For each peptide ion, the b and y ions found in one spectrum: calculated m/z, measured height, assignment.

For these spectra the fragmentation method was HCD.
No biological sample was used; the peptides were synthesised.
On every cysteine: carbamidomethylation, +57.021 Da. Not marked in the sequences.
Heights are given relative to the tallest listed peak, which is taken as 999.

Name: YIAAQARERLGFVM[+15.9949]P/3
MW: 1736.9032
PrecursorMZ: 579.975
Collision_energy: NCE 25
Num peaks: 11
116.07 320 y1
263.11 40 y2
277.15 200 b2
348.19 10 b3
660.35 10 y11 2+
688.88 70 b12 2+
695.87 60 y12 2+
731.39 999 y13 2+
738.41 410 b13 2+
787.93 90 y14 2+
811.93 609 b14 2+

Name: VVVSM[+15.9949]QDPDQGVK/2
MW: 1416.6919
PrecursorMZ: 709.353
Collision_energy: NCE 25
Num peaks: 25
147.11 118 y1
199.14 740 b2
246.18 24 y2
298.21 235 b3
303.20 106 y3
385.24 71 b4
431.26 118 y4
517.23 200 y9 2+
532.28 59 b5
546.29 24 y5
560.75 482 y10 2+
610.28 999 y11 2+
643.34 599 y6
659.82 118 y12 2+
660.34 82 b6
758.37 282 y7
775.37 176 b7
886.43 317 y8
987.45 35 b9
1033.46 212 y9
1115.50 35 b10
1120.49 846 y10
1172.53 35 b11
1219.56 458 y11
1271.59 82 b12

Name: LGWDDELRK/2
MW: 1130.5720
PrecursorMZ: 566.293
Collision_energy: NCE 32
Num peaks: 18
147.11 150 y1
171.11 160 b2
303.21 70 y2
330.69 20 y5 2+
357.19 50 b3
388.20 50 y6 2+
416.30 170 y3
472.22 80 b4
481.24 500 y7 2+
493.24 20 b8 2+
509.75 879 y8 2+
545.34 220 y4
587.25 20 b5
660.37 490 y5
775.39 999 y6
961.47 320 y7
985.47 50 b8
1018.50 709 y8

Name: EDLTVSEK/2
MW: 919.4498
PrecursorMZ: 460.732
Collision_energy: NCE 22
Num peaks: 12
147.11 70 y1
245.08 120 b2
276.16 50 y2
282.16 40 y5 2+
338.70 140 y6 2+
358.16 30 b3
363.19 999 y3
459.21 10 b4
462.26 729 y4
563.30 809 y5
676.39 260 y6
791.41 60 y7

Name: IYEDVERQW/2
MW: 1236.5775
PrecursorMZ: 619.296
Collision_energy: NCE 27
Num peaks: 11
205.10 400 y1
277.15 280 b2
406.20 40 b3
489.26 70 y3
521.22 50 b4
618.30 180 y4
717.37 200 y5
832.39 430 y6
905.44 70 b7
961.44 999 y7
1124.50 380 y8

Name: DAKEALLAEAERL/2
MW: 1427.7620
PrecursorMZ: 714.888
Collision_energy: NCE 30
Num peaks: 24
132.10 10 y1
187.07 40 b2
288.20 120 y2
315.17 200 b3
417.25 60 y3
444.21 509 b4
488.28 240 y4
515.25 380 b5
617.33 360 y5
621.86 599 y11 2+
628.33 330 b6
649.34 130 b12 2+
657.37 310 y12 2+
688.36 999 y6
741.41 220 b7
801.45 979 y7
812.45 70 b8
914.53 679 y8
941.49 30 b9
985.57 859 y9
1012.53 10 b10
1114.61 819 y10
1141.57 10 b11
1242.71 30 y11

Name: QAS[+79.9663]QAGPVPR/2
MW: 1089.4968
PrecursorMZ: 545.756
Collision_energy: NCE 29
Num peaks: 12
175.12 60 y1
200.10 90 b2
272.17 689 y2
367.10 60 b3
371.24 30 y3
468.29 310 y4
525.31 999 y5
566.20 10 b5
596.35 519 y6
724.41 150 y7
891.41 100 y8
962.45 20 y9

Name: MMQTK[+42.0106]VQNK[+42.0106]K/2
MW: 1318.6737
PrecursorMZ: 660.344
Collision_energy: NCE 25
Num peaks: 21
147.11 160 y1
263.09 340 b2
317.22 170 y2
391.15 350 b3
414.75 20 y6 2+
431.26 420 y3
465.27 80 y7 2+
492.19 170 b4
529.30 799 y8 2+
559.32 699 y4
594.82 340 y9 2+
658.39 919 y5
662.30 270 b5
761.37 240 b6
828.49 509 y6
889.43 80 b7
929.54 999 y7
1003.47 20 b8
1057.60 589 y8
1173.58 110 b9
1188.64 80 y9

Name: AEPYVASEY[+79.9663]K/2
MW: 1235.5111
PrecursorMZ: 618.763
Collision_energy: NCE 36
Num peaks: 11
147.11 60 y1
201.09 220 b2
298.14 40 b3
390.14 709 y2
518.72 280 y8 2+
519.19 150 y3
606.22 679 y4
677.25 989 y5
776.32 999 y6
939.39 519 y7
1036.44 320 y8

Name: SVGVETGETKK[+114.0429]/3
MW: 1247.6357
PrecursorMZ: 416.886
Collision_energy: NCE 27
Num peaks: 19
187.11 849 b2
244.13 210 b3
245.65 10 y3 2+
261.16 200 y1
310.17 60 y4 2+
338.68 40 y5 2+
343.20 50 b4
389.25 180 y2
453.73 80 y7 2+
472.24 20 b5
490.30 509 y3
494.75 70 b10 2+
503.26 160 y8 2+
531.77 60 y9 2+
619.34 350 y4
676.36 919 y5
777.41 999 y6
906.45 539 y7
1005.52 10 y8

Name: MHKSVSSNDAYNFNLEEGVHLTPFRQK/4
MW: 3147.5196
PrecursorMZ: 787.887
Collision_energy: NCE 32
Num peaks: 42
147.11 187 y1
199.10 125 b3 2+
269.11 780 b2
275.17 31 y2
397.20 125 b3
431.27 94 y3
436.21 62 b8 2+
484.23 125 b4
493.72 656 b9 2+
513.80 156 y8 2+
529.24 468 b10 2+
578.34 62 y4
583.30 156 b5
591.84 125 y10 2+
610.77 156 b11 2+
656.36 187 y11 2+
667.79 187 b12 2+
670.33 62 b6
675.39 999 y5
720.88 437 y12 2+
741.33 125 b13 2+
757.37 94 b7
776.44 718 y6
777.43 656 y13 2+
834.45 780 y14 2+
871.41 94 b8
889.53 500 y7
907.98 656 y15 2+
965.00 656 y16 2+
986.44 187 b9
1001.48 62 b26 3+
1026.58 593 y8
1046.53 406 y17 2+
1057.47 312 b10
1082.05 62 y18 2+
1125.65 62 y9
1139.57 62 y19 2+
1182.67 250 y10
1220.54 125 b11
1311.72 156 y11
1376.67 94 y24 2+
1440.76 125 y12